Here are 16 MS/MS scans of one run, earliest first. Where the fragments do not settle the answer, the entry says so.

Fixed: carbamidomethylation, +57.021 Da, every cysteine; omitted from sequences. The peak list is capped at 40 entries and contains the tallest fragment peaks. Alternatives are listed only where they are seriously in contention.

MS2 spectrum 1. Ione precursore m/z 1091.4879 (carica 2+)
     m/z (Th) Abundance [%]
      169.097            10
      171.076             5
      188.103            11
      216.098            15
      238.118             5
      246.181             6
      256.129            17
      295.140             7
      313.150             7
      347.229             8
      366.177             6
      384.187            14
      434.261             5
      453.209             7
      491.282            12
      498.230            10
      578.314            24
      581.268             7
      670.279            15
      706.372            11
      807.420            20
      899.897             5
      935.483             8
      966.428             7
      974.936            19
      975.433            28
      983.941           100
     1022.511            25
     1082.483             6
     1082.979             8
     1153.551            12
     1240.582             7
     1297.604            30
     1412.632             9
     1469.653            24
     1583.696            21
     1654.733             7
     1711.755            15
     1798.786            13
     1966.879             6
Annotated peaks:
| m/z | ion |
|---|---|
| 246.181 | y(2) |
| 347.229 | y(3) |
| 434.261 | y(4) |
| 491.282 | y(5) |
| 578.314 | y(6) |
| 706.372 | y(7) |
| 807.420 | y(8) |
| 935.483 | y(9) |
| 1022.511 | y(10) |
| 1153.551 | y(11) |
| 1240.582 | y(12) |
| 1297.604 | y(13) |
| 1412.632 | y(14) |
| 1469.653 | y(15) |
| 1583.696 | y(16) |
| 1654.733 | y(17) |
| 1711.755 | y(18) |
| 1798.786 | y(19) |
| 899.897 | y(19)^2 |
| 1966.879 | y(21) |
| 983.941 | y(21)^2 |
| 216.098 | b(2) |
| 313.150 | b(3) |
| 384.187 | b(4) |
| 974.936 | y(21)-H2O^2 |
| 975.433 | y(21)-NH3^2 |
| 295.140 | b(3)-H2O |
| 366.177 | b(4)-H2O |
| 453.209 | b(5)-H2O |
| 581.268 | b(7)-H2O |
| 188.103 | a(2) |
| 1082.483 | precursor-H2O^2 |
| 1082.979 | precursor-NH3^2 |
| 169.097 | PA internal |
| 238.118 | PAS-H2O internal |
| 256.129 | PAS internal |
| 498.230 | PASGAN internal |
Sequences that fit:
* NTPASGANGDGSMSQTQSGSTVK [confident, 99%]
Chemical formula: C84H140N28O38S
Precursor error: +0.4 ppm
Share of listed intensity explained: 95%
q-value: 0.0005

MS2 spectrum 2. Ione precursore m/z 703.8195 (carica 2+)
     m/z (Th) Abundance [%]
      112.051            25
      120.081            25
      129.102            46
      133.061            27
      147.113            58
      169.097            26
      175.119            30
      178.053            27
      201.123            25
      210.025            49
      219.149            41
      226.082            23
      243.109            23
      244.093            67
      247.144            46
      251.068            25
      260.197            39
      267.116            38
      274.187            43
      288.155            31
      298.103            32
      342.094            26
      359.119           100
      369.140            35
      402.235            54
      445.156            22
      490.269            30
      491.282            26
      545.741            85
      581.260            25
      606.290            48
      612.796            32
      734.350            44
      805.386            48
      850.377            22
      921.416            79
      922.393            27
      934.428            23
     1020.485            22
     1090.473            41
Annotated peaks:
| m/z | ion |
|---|---|
| 147.113 | y(1) |
| 606.290 | y(6) |
| 734.350 | y(8) |
| 805.386 | y(9) |
| 934.428 | y(10) |
| 244.093 | b(2) |
| 359.119 | b(3) |
| 129.102 | y(1)-H2O |
| 201.123 | y(2)-NH3 |
| 226.082 | b(2)-H2O |
| 342.094 | b(3)-NH3 |
Sequences that fit:
* DQDLEAGAPSM(+15.99)GAK as its M+1 isotope [leaning, 75%]
* DQDLEAGAP(+15.99)SMGAK as its M+1 isotope [doubtful, 25%]
These differ only in where the modification sits.

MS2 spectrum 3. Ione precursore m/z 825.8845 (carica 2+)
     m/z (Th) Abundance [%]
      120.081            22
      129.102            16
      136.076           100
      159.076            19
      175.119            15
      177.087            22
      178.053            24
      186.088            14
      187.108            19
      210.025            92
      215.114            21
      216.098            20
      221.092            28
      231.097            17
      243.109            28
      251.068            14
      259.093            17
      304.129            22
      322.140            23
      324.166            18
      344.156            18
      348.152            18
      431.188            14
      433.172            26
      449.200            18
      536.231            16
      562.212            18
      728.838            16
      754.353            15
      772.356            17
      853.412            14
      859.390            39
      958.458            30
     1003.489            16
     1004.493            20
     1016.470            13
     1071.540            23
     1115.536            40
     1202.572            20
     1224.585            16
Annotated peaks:
| m/z | ion |
|---|---|
| 177.087 | y(2) |
| 348.152 | y(5) |
| 449.200 | y(6) |
| 536.231 | y(7) |
| 772.356 | y(9) |
| 859.390 | y(10) |
| 958.458 | y(11) |
| 1071.540 | y(12) |
| 221.092 | b(2) |
| 322.140 | b(3) |
| 1016.470 | b(9) |
| 1115.536 | b(10) |
| 1202.572 | b(11) |
| 159.076 | y(2)-H2O |
| 216.098 | y(3)-H2O |
| 431.188 | y(6)-H2O |
| 754.353 | y(9)-H2O |
| 304.129 | b(3)-H2O |
| 433.172 | b(4)-H2O |
| 562.212 | b(5)-H2O |
| 728.838 | b(15)-H2O^2 |
| 186.088 | GGA internal |
| 187.108 | VS internal |
| 231.097 | TE internal |
| 243.109 | GGGA internal |
| 259.093 | EE internal |
| 324.166 | VSH internal |
| 136.076 | Imm-Y |
Sequences that fit:
* YGTEELVSHVSTGGGAS [confident, 99%]
Chemical formula: C69H107N19O28
Precursor error: +0.7 ppm
Share of listed intensity explained: 70%
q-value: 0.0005

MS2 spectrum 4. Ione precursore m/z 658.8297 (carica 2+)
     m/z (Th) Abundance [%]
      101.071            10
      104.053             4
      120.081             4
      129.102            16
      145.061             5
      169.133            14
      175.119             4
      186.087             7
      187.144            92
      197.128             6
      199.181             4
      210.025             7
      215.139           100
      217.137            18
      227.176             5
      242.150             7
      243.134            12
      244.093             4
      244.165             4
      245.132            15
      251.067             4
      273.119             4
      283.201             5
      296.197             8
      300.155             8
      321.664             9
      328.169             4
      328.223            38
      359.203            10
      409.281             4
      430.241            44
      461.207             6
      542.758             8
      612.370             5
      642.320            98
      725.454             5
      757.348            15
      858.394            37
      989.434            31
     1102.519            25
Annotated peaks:
| m/z | ion |
|---|---|
| 175.119 | y(1) |
| 359.203 | y(3) |
| 430.241 | y(4) |
| 642.320 | y(6) |
| 321.664 | y(6)^2 |
| 757.348 | y(7) |
| 858.394 | y(8) |
| 989.434 | y(9) |
| 1102.519 | y(10) |
| 215.139 | b(2) |
| 328.223 | b(3) |
| 542.758 | y(10)-H2O^2 |
| 197.128 | b(2)-H2O |
| 187.144 | a(2) |
| 199.181 | LL-CO internal |
| 217.137 | LM-CO internal |
| 227.176 | LL internal |
| 245.132 | LM internal |
| 461.207 | LMTD internal |
| 104.053 | Imm-M |
Sequences that fit:
* TLLMTDPDAPSR [confident, 99%]
Chemical formula: C55H93N15O20S
Precursor error: +0.5 ppm
Share of listed intensity explained: 80%
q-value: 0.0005

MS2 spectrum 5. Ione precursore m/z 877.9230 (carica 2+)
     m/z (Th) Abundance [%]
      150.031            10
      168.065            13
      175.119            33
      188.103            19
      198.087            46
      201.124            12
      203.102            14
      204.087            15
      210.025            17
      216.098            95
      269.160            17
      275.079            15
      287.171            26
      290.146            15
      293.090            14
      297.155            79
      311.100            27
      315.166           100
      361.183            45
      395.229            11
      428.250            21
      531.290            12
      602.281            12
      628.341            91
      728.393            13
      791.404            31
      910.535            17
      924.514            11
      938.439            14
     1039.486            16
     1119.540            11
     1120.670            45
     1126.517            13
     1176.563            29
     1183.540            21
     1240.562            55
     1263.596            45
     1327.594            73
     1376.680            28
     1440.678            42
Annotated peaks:
| m/z | ion |
|---|---|
| 175.119 | y(1) |
| 290.146 | y(2) |
| 361.183 | y(3) |
| 531.290 | y(5) |
| 628.341 | y(6) |
| 791.404 | y(7) |
| 938.439 | y(8) |
| 1039.486 | y(9) |
| 1126.517 | y(10) |
| 1183.540 | y(11) |
| 1240.562 | y(12) |
| 1327.594 | y(13) |
| 1440.678 | y(14) |
| 216.098 | b(2) |
| 315.166 | b(3) |
| 428.250 | b(4) |
| 1119.540 | y(11)-CH4SO |
| 1176.563 | y(12)-CH4SO |
| 1263.596 | y(13)-CH4SO |
| 1376.680 | y(14)-CH4SO |
| 198.087 | b(2)-H2O |
| 297.155 | b(3)-H2O |
| 188.103 | a(2) |
| 287.171 | a(3) |
| 201.124 | TV internal |
Sequences that fit:
* NTVLSGGSTM(+15.99)YPGIADR [confident, 99%]
Chemical formula: C73H119N21O27S
Precursor error: +0.5 ppm
Share of listed intensity explained: 80%
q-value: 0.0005

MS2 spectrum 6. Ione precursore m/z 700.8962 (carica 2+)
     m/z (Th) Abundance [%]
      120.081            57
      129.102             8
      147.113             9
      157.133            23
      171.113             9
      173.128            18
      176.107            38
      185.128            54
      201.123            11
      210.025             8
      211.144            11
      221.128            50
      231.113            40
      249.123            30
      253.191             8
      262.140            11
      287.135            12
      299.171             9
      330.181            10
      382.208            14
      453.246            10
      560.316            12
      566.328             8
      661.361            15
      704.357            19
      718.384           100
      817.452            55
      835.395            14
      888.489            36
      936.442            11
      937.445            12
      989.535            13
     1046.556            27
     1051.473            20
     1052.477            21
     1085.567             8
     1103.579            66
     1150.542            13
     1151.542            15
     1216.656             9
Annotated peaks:
| m/z | ion |
|---|---|
| 560.316 | y(5) |
| 661.361 | y(6) |
| 718.384 | y(7) |
| 817.452 | y(8) |
| 888.489 | y(9) |
| 989.535 | y(10) |
| 1046.556 | y(11) |
| 1103.579 | y(12) |
| 1216.656 | y(13) |
| 185.128 | b(2) |
| 1085.567 | y(12)-H2O |
| 566.328 | b(7)-H2O |
| 157.133 | a(2) |
| 171.113 | IG internal |
| 287.135 | GGTA internal |
| 299.171 | AIGG internal |
Sequences that fit:
* LAIGGTAVGTGLNTR [confident, 99%]
Chemical formula: C59H105N19O20
Precursor error: -0.3 ppm
Share of listed intensity explained: 50%
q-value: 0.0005

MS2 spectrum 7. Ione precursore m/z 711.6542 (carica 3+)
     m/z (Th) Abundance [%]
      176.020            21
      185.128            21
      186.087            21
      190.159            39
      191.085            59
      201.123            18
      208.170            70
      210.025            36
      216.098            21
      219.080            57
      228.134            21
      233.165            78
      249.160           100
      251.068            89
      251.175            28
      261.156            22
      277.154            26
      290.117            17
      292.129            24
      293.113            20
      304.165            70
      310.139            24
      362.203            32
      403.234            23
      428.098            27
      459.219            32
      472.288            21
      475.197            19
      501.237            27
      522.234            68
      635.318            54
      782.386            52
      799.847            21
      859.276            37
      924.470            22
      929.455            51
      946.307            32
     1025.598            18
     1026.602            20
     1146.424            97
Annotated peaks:
| m/z | ion |
|---|---|
| 261.156 | y(2) |
| 362.203 | y(3) |
| 522.234 | y(4) |
| 635.318 | y(5) |
| 782.386 | y(6) |
| 929.455 | y(7) |
| 219.080 | b(2) |
| 290.117 | b(3) |
| 475.197 | b(5) |
| 191.085 | a(2) |
Sequences that fit:
* SMANAGANTNGSQFFLCTNK [fairly confident, 90%]
Chemical formula: C88H137N27O31S2
Precursor error: -0.4 ppm
Share of listed intensity explained: 28%
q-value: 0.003

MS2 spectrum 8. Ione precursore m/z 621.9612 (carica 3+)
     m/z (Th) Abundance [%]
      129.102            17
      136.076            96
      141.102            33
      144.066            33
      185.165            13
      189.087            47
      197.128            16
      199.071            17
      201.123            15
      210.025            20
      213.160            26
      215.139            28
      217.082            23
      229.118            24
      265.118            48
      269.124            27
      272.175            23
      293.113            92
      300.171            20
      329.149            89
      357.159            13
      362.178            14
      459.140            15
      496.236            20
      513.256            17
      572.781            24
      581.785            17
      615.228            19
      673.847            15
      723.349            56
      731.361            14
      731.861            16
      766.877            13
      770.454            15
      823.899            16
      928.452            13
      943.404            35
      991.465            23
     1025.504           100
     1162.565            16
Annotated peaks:
| m/z | ion |
|---|---|
| 928.452 | y(8) |
| 1025.504 | y(9) |
| 513.256 | y(9)^2 |
| 1162.565 | y(10) |
| 581.785 | y(10)^2 |
| 673.847 | y(12)^2 |
| 731.361 | y(13)^2 |
| 766.877 | y(14)^2 |
| 823.899 | y(15)^2 |
| 217.082 | b(2) |
| 572.781 | y(10)-H2O^2 |
| 199.071 | b(2)-H2O |
| 189.087 | a(2) |
| 136.076 | Imm-Y |
| 731.861 | y(13)^2 M+1 |
Sequences that fit:
* DTNADAIHPGYGFLSER as its M+1 isotope [fairly confident, 90%]
Chemical formula: C81H119N23O28
Share of listed intensity explained: 38%
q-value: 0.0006

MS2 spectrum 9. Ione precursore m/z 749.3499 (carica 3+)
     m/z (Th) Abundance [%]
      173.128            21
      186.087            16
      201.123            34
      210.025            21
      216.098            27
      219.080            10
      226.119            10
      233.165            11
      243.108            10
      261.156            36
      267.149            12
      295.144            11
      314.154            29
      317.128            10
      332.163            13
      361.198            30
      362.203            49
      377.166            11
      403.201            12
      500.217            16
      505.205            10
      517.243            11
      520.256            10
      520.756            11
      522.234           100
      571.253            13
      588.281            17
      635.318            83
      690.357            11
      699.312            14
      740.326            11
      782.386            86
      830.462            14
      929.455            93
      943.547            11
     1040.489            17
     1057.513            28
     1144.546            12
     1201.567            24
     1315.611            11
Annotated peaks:
| m/z | ion |
|---|---|
| 261.156 | y(2) |
| 362.203 | y(3) |
| 522.234 | y(4) |
| 635.318 | y(5) |
| 782.386 | y(6) |
| 929.455 | y(7) |
| 1057.513 | y(8) |
| 1144.546 | y(9) |
| 1201.567 | y(10) |
| 1315.611 | y(11) |
| 201.123 | b(2) |
| 332.163 | b(3) |
| 403.201 | b(4) |
| 517.243 | b(5) |
| 588.281 | b(6) |
| 505.205 | y(4)-NH3 |
| 1040.489 | y(8)-NH3 |
| 520.256 | y(8)-H2O^2 |
| 314.154 | b(3)-H2O |
| 500.217 | b(5)-NH3 |
| 571.253 | b(6)-NH3 |
| 699.312 | b(8)-NH3 |
| 173.128 | a(2) |
| 186.087 | AN internal |
| 216.098 | NT internal |
| 219.080 | SM internal |
| 243.108 | NAG internal |
| 267.149 | FF-CO internal |
| 295.144 | FF internal |
| 317.128 | MAN internal |
| 520.756 | y(8)-H2O^2 M+1 |
Sequences that fit:
* LSMANAGANTNGSQFFLCTNK [confident, 99%]
Chemical formula: C94H148N28O32S2
Precursor error: +1.0 ppm
Share of listed intensity explained: 87%
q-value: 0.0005

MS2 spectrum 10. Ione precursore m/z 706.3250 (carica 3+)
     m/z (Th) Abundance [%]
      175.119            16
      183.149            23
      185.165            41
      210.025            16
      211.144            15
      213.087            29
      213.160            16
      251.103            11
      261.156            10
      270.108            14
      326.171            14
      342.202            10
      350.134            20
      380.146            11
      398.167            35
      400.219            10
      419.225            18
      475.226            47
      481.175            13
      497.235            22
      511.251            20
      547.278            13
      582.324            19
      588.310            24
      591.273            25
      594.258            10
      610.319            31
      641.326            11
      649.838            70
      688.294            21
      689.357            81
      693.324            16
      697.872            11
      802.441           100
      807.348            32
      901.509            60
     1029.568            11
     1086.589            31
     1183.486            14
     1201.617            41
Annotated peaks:
| m/z | ion |
|---|---|
| 261.156 | y(3) |
| 419.225 | y(5) |
| 591.273 | y(7) |
| 807.348 | y(9) |
| 1183.486 | y(13) |
| 213.160 | b(2) |
| 693.324 | b(6) |
| 688.294 | y(8)-H2O |
| 185.165 | a(2) |
Sequences that fit:
* VISDFMIQGGDFTN(+0.98)GDGTGGK [fairly confident, 85%]
Chemical formula: C90H137N23O34S
Precursor error: +5.3 ppm
Share of listed intensity explained: 19%
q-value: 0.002

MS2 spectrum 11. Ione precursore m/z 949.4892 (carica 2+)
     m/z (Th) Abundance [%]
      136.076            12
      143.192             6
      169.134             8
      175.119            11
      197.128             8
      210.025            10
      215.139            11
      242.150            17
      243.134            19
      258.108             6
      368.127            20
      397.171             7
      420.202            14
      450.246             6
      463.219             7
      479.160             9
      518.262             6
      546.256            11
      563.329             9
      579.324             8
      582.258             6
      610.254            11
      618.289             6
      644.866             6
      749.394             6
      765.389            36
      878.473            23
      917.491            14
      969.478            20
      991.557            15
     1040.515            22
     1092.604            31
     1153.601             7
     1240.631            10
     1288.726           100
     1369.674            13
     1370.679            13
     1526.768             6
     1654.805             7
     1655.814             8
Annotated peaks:
| m/z | ion |
|---|---|
| 175.119 | y(1) |
| 579.324 | y(5) |
| 765.389 | y(7) |
| 878.473 | y(8) |
| 991.557 | y(9) |
| 1092.604 | y(10) |
| 1288.726 | y(12) |
| 644.866 | y(12)^2 |
| 243.134 | b(2) |
| 463.219 | b(4) |
| 610.254 | b(5) |
| 546.256 | b(5)-CH4SO |
| 215.139 | a(2) |
| 582.258 | a(5) |
| 917.491 | precursor-CH4SO^2 |
| 169.134 | PV-CO internal |
| 197.128 | PV internal |
| 368.127 | YGM(+15.99) internal |
| 136.076 | Imm-Y |
Sequences that fit:
* LEYGM(+15.99)PVTLIGESVFAR [confident, 99%]
Chemical formula: C86H136N20O26S
Precursor error: -0.9 ppm
Share of listed intensity explained: 63%
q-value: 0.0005

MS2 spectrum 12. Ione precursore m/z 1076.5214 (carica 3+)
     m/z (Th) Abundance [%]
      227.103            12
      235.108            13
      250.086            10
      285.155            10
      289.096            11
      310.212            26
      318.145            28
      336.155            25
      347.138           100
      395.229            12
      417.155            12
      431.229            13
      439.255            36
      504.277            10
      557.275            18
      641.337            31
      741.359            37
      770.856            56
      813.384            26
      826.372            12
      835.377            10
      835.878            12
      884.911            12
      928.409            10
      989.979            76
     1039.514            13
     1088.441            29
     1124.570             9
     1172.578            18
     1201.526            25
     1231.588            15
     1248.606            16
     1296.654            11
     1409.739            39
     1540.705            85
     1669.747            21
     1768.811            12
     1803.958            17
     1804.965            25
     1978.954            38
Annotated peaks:
| m/z | ion |
|---|---|
| 504.277 | y(4) |
| 641.337 | y(5) |
| 813.384 | y(7) |
| 928.409 | y(8) |
| 1088.441 | y(9) |
| 1201.526 | y(10) |
| 1540.705 | y(13) |
| 770.856 | y(13)^2 |
| 1669.747 | y(14) |
| 835.377 | y(14)^2 |
| 1768.811 | y(15) |
| 884.911 | y(15)^2 |
| 1978.954 | y(17) |
| 989.979 | y(17)^2 |
| 1039.514 | y(18)^2 |
| 1124.570 | y(20)^2 |
| 235.108 | b(2) |
| 336.155 | b(3) |
| 1248.606 | b(11) |
| 826.372 | y(14)-H2O^2 |
| 1172.578 | y(21)-H2O^2 |
| 318.145 | b(3)-H2O |
| 431.229 | b(4)-H2O |
| 227.103 | EP internal |
| 285.155 | NGL internal |
| 289.096 | CQ internal |
| 310.212 | LVP internal |
| 417.155 | CQQ internal |
| 439.255 | PIVE internal |
| 835.878 | y(14)^2 M+1 |
Sequences that fit:
* YATICQQNGLVPIVEPEILCDGDHSLER as its M+1 isotope [fairly confident, 85%]
Chemical formula: C138H220N38O47S2
Share of listed intensity explained: 72%

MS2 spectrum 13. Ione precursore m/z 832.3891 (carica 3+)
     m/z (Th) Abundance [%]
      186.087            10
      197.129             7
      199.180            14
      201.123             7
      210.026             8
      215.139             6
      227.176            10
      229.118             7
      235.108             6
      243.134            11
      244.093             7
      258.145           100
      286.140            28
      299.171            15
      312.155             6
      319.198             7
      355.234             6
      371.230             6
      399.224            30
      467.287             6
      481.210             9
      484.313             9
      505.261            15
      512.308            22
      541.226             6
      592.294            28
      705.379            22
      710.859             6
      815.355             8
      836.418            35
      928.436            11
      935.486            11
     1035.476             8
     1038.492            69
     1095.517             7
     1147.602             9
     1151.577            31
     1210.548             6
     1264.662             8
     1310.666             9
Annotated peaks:
| m/z | ion |
|---|---|
| 319.198 | y(3) |
| 505.261 | y(5) |
| 592.294 | y(6) |
| 705.379 | y(7) |
| 836.418 | y(8) |
| 935.486 | y(9) |
| 1095.517 | y(10) |
| 1210.548 | y(11) |
| 815.355 | b(9) |
| 928.436 | b(10) |
| 201.123 | y(2)-NH3 |
| 541.226 | b(6)-H2O |
| 244.093 | DGA internal |
| 258.145 | LSG internal |
| 286.140 | DVA internal |
| 299.171 | NAI internal |
| 399.224 | ILDG internal |
Sequences that fit:
* AEGSDVANAILDGADCVMLSGETAK as its M+1 isotope [fairly confident, 90%]
Chemical formula: C101H168N28O41S2
Share of listed intensity explained: 55%
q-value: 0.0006

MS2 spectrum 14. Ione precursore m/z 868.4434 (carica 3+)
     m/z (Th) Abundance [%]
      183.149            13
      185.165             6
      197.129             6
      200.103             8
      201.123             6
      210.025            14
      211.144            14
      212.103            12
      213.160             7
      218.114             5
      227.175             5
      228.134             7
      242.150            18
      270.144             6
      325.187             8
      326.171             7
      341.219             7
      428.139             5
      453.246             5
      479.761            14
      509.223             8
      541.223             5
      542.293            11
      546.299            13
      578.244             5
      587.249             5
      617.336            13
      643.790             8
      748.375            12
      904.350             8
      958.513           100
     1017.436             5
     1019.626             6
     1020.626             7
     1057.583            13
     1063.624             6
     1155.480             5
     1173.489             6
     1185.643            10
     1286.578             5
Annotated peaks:
| m/z | ion |
|---|---|
| 546.299 | y(5) |
| 617.336 | y(6) |
| 748.375 | y(7) |
| 958.513 | y(9) |
| 479.761 | y(9)^2 |
| 1057.583 | y(10) |
| 1185.643 | y(11) |
| 904.350 | b(8) |
| 1017.436 | b(9) |
| 270.144 | b(3)-H2O |
| 1173.489 | b(11)-H2O |
| 1286.578 | b(12)-H2O |
| 183.149 | PL-CO internal |
| 197.129 | VP internal |
| 201.123 | LS internal |
| 211.144 | PL internal |
| 227.175 | LL internal |
| 228.134 | QV internal |
| 242.150 | LQ internal |
| 325.187 | QVP internal |
| 341.219 | LQV internal |
Sequences that fit:
* TSVEDQDELSSLLQVPLMAGTVNR as its M+1 isotope [fairly confident, 90%]
Chemical formula: C109H184N30O41S
Share of listed intensity explained: 68%
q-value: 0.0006

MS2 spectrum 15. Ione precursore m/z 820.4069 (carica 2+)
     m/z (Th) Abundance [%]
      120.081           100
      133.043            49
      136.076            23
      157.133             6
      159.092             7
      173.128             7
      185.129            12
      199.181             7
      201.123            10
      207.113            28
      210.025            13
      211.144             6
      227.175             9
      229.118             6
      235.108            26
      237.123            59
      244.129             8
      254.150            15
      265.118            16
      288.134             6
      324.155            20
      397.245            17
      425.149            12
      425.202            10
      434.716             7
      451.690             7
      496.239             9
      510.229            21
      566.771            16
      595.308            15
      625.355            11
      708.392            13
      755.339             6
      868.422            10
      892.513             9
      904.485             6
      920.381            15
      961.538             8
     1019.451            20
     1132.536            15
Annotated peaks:
| m/z | ion |
|---|---|
| 237.123 | y(2) |
| 324.155 | y(3) |
| 892.513 | y(9) |
| 265.118 | b(2) |
| 425.149 | b(3) |
| 920.381 | b(8) |
| 1019.451 | b(9) |
| 1132.536 | b(10) |
| 157.133 | LA-CO internal |
| 185.129 | LA internal |
| 199.181 | LL-CO internal |
| 207.113 | SF-CO internal |
| 227.175 | LL internal |
| 235.108 | SF internal |
| 425.202 | PPET internal |
| 496.239 | PPETA internal |
| 595.308 | PPETAV internal |
| 120.081 | Imm-F |
| 133.043 | Imm-C(cam) |
| 136.076 | Imm-Y |
Sequences that fit:
* TYCPPETAVLLASFA [confident, 99%]
Chemical formula: C75H114N16O23S
Precursor error: +1.8 ppm
Share of listed intensity explained: 70%
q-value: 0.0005

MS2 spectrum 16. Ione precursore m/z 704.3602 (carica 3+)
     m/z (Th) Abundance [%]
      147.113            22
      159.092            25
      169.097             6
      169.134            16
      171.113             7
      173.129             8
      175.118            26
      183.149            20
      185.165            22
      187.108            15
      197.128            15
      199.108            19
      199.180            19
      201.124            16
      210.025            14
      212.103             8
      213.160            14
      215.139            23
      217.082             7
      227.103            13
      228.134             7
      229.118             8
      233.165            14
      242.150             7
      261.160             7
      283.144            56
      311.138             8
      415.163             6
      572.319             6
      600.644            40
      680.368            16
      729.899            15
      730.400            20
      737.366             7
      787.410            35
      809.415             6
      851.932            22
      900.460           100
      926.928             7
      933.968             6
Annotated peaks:
| m/z | ion |
|---|---|
| 175.118 | y(1) |
| 572.319 | y(9)^2 |
| 680.368 | y(11)^2 |
| 729.899 | y(12)^2 |
| 787.410 | y(13)^2 |
| 851.932 | y(14)^2 |
| 900.460 | y(15)^2 |
| 600.644 | y(15)^3 |
| 311.138 | b(2) |
| 283.144 | a(2) |
| 169.097 | VS-H2O internal |
| 173.129 | VT-CO internal |
| 187.108 | VS internal |
| 199.108 | PE-CO internal |
| 201.124 | VT internal |
| 217.082 | SE internal |
| 227.103 | PE internal |
| 229.118 | EV internal |
| 242.150 | IQ internal |
| 730.400 | y(12)^2 M+1 |
Sequences that fit:
* FYPEDVSEELIQEVTRR as its M+1 isotope [fairly confident, 90%]
Chemical formula: C93H144N24O32
Share of listed intensity explained: 63%
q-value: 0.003

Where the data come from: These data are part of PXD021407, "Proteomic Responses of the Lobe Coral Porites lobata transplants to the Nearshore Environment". Origin (species): Porites lobata. Reciprocal transplant experiment with lobe coral colonies from a polluted nearshore site and a less polluted offshore site, testing whether the populations are locally adapted. Fragments of three colonies per population were back- or cross-transplanted for 30 days (4 origin-by-site treatments) and the coral host proteome was compared. Recorded for this sample: material: coral fragment; extract: host S9 post-mitochondrial protein fraction, tryptic digest. Digestion of the proteins employed trypsin. MS/MS on Q Exactive, fragmentation by HCD.